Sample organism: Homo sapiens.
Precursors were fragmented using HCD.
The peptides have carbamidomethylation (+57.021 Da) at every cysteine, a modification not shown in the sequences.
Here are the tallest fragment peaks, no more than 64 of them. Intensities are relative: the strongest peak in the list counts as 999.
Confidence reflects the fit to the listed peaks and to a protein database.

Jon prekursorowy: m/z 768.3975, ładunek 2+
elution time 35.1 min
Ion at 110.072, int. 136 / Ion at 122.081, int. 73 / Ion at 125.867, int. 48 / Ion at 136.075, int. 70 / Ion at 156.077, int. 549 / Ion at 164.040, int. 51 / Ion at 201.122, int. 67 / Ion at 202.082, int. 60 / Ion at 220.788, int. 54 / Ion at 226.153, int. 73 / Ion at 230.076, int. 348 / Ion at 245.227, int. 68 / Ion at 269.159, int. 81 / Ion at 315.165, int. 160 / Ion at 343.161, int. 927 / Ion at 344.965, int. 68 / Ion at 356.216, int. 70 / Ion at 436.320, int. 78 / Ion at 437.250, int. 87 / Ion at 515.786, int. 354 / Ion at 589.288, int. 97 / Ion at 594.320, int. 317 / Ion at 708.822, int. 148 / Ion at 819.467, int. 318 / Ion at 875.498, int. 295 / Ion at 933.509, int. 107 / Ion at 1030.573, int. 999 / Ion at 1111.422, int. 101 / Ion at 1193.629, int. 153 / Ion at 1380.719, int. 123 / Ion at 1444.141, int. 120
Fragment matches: 156.08: y1 | 269.16: y2 | 594.32: y5 | 819.47: y7 | 933.51: y8 | 1030.57: y9 | 515.79: y9^2 | 1193.63: y10 | 230.08: b2 | 343.16: b3 | 1380.72: b12 | 202.08: a2 | 315.17: a3 | 226.15: int. PK | 437.25: int. PNPK | 110.07: imm. H | 136.08: imm. Y
Match: NDLYPNPKPEVLH
Assignment confidence: secure
Chemical formula: C70H106N18O21
Calculated monoisotopic mass: 1534.7780 Da
Precursor error: +1.6 ppm
Matched intensity: 78%
Protein match: Kinetochore protein Nuf2 (NUF2, Q9BZD4)
Protein positions: 34-46
Stretches of unproven order: N1-D2, P7-K8, P9-V11